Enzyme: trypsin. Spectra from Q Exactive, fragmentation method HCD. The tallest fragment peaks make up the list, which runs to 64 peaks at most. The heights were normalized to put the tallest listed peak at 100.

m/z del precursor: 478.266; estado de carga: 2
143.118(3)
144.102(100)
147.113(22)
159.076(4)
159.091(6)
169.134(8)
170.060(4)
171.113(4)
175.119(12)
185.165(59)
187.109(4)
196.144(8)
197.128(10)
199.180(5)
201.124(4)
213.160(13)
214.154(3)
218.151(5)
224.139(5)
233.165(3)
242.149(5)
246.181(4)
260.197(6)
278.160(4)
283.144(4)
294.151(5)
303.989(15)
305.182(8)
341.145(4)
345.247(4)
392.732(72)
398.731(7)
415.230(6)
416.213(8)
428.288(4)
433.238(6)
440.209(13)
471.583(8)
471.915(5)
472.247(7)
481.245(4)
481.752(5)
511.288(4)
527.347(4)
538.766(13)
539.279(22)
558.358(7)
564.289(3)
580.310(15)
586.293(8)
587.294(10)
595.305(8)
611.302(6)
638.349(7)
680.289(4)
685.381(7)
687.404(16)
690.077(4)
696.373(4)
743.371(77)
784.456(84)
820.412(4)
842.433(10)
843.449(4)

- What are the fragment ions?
  y1: 147.113
a2: 185.165
b2: 213.160
y3: 305.182
y4-18: 415.230
y4-17: 416.213
y4: 433.238
y5: 580.310
y6: 743.371
y7: 842.433

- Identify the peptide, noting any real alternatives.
  LVYFQGTK
Match confidence: 99%

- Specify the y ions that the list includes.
  y1, y3, y4, y5, y6 and y7.